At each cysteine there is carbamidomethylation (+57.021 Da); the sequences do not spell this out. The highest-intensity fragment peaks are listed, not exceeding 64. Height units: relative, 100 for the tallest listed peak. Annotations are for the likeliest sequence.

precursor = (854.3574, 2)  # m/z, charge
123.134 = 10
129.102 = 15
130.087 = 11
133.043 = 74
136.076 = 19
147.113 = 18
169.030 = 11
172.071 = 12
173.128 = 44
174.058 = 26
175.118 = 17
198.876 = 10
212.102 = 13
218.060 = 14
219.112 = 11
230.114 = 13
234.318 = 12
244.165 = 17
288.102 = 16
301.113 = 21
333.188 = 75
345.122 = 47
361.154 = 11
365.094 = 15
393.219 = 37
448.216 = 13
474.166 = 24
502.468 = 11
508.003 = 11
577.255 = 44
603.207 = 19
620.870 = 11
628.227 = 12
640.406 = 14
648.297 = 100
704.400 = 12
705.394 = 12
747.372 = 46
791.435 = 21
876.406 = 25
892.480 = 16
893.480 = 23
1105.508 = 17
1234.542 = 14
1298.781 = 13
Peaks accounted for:
- 648.297: y6+
- 333.188: y3+
- 345.122: b3+
- 747.372: y7+
- 577.255: y5+
- 174.058: b1+
- 876.406: y8+
- 474.166: b4+
- 301.113: internal-NGE
- 603.207: b5+
- 1105.508: y10+
- 175.118: y1+
- 288.102: b2+
- 1234.542: y11+
- 212.102: internal-TQ-H2O
- 448.216: y4+
- 230.114: internal-TQ
- 172.071: internal-NG
Candidate: (ac)-MNGEETQEVAEDGTR
Confidence: 99%
Modified residues: acetylation on the N-terminus; Elemental formula: C66H106N20O31S; Error: -3.0 ppm; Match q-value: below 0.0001; From protein: RRM domain-containing protein (TRIADDRAFT_51418, B3RIY8); Location: 1-15

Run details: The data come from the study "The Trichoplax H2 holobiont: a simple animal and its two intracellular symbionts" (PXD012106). Taxon: Trichoplax sp. H2. The sample: material: whole animals. The peptides result from digestion with trypsin. The instrument was Q Exactive, and the fragmentation method was HCD.